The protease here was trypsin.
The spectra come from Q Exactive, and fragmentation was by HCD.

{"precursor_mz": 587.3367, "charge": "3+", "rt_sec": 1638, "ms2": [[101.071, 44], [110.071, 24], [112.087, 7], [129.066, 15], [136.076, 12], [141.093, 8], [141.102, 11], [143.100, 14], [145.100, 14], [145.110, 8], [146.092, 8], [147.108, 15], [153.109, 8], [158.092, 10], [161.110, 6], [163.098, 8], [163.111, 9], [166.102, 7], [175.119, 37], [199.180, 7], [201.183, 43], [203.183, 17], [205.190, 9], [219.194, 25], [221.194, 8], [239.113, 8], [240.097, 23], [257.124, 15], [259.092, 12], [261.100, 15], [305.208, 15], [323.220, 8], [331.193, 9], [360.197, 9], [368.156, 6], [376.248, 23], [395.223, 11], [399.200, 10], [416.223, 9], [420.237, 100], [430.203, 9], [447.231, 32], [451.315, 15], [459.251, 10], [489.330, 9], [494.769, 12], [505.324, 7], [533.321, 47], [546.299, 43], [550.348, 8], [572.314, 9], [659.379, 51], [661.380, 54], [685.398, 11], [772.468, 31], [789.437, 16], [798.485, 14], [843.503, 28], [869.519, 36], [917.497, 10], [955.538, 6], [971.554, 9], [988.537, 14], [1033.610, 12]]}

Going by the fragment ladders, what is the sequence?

Precursor: m/z 587.3367; charge: 3+; neutral mass: 1758.988 Da.

y-ion series, C-terminus onward, starting at 19.018 (water plus a proton):
y1 175.119: +156.101 = R
y3 360.197: +185.078 = tentatively A + N, or G + Q, order unknown
y4 447.231: +87.034 = S
y5 546.299: +99.068 = V
y6 659.379: +113.080 = L/I
y7 772.468: +113.089 = L/I
y8 843.503: +71.035 = A
y9 971.554: +128.051 = Q
Difference between MH+ and the last y ion: 788.44 = unidentified residues

b fragments, read from the N-terminus, starting with one proton (1.007):
b1 420.237: +419.230 = D with the terminal +304.21
b2 533.321: +113.084 = L/I
b3 661.380: +128.059 = Q
b4 789.437: +128.057 = Q
b5 917.497: +128.060 = Q
b6 988.537: +71.040 = A

The steps fix [iTRAQ8plex]-DLQQQALLVS[185.078]R, where a mass stands for residues that they leave open. Mass does not tell L from I, so L stands for either.

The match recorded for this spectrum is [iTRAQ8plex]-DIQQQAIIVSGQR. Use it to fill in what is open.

GQ weighs 185.080, for the gap of 185.078.
Peptide mass: 1758.990 Da (calculated).

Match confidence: firm
Ions assigned: 175.119 y1, 360.197 y3, 447.231 y4, 546.299 y5, 659.379 y6, 772.468 y7, 843.503 y8, 971.554 y9, 420.237 b1, 533.321 b2, 661.380 b3, 789.437 b4, 917.497 b5, 988.537 b6, 158.092 y1-NH3, 430.203 y4-NH3, 505.324 a2, 257.124 QQ internal, 101.071 immonium Q, 112.087 immonium R-NH3